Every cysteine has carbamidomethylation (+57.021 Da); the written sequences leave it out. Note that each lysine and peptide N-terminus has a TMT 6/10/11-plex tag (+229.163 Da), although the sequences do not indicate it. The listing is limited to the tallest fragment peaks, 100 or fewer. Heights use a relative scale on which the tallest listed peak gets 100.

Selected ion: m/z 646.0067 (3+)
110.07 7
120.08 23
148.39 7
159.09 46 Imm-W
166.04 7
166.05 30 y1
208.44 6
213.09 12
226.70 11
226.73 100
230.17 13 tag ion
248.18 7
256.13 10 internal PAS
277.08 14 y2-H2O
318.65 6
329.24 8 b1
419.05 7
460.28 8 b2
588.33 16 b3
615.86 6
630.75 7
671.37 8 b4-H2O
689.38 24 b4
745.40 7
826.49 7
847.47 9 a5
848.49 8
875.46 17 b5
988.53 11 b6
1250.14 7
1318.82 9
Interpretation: VMQTWLPASTALLEM(ox)
Confidence: 99%
Molecular formula: C84[13C]4H143N18[15N]O25S2
Cleavages seen: 7 of 14
Organism: Arabidopsis thaliana
Observed mass: 1934.998 Da
Cleavage: one end was not made by the enzyme
Residues whose order the peaks leave open: P7-E14

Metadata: Species of origin: Arabidopsis thaliana. Recorded for this sample: material: whole seedlings. Peptides were produced with trypsin as the protease. Note that the data were acquired on Q Exactive with HCD fragmentation.